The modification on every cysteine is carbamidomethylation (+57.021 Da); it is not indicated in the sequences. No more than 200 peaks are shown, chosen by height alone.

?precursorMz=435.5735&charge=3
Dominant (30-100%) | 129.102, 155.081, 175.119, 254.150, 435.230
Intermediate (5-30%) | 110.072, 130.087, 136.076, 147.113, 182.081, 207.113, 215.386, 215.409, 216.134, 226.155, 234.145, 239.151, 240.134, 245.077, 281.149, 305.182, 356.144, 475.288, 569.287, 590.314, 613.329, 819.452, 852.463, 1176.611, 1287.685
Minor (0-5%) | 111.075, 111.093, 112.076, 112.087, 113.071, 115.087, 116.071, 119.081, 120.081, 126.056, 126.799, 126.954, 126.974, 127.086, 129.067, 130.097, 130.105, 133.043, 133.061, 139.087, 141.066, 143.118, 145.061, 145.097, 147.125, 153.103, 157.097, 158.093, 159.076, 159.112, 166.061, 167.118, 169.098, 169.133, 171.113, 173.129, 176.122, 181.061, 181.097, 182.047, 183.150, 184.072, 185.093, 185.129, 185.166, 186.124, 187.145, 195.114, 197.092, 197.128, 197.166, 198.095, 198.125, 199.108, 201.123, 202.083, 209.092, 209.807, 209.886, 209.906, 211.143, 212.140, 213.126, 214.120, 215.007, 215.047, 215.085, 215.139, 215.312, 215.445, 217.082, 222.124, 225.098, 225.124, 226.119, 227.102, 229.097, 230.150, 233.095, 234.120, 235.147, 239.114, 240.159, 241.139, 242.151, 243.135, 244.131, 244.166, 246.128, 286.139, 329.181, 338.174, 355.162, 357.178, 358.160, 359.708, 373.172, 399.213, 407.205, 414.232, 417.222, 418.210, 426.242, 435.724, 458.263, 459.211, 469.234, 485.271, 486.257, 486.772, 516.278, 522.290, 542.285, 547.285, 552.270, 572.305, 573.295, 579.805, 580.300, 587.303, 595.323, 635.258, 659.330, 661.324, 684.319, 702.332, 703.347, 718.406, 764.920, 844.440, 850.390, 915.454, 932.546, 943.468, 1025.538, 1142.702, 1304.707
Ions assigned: y1 147.113, y2 234.145, y3 305.182, y5 475.288, y6 590.314, y7 718.406, y7++ 359.708, y8 819.452, y9 932.546, y11 1176.611, b2 244.131, b3 373.172, b4 486.257, b5 587.303, b11++ 579.805, y1-H2O 129.102, y1-NH3 130.087, y4-NH3++ 201.123, y5-NH3 458.263, y6-H2O 572.305, y10-H2O++ 522.290, b2-H2O 226.119, b2-NH3 227.102, b3-H2O 355.162, b3-NH3 356.144, b4-NH3 469.234, b5-H2O 569.287, b7-NH3++ 407.205, a2 216.134, precursor 1304.707, int. GIA 242.151, int. N(+0.98)GI 286.139, int. GIAS 329.181, int. N(+0.98)GIA 357.178, int. DEL 358.160, int. KN(+0.98)GI 414.232, int. DELT 459.211, y1-H2O isotope 130.105, y2 isotope 235.147
Peptide matches: {"KDELTKN(+0.98)GIASK": "almost certain"}
Formula: C55H97N15O21; Calculated mass: 1303.6983 Da; Matched intensity: 34%; Bonds covered: 10 of 11; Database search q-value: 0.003; Source protein: Ankyrin repeat, SAM and basic leucine zipper domain-containing protein 1 (Asz1, Q8VD46); Location: 310-321; Residues whose order the peaks leave open: G8-I9

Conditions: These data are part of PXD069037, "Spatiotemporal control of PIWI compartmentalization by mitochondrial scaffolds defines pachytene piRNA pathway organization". The origin of the sample is Mus musculus. Protein cleavage by trypsin. Acquisition instrument: Q Exactive. Fragments with a clear isotope pattern were recalculated as singly charged ions.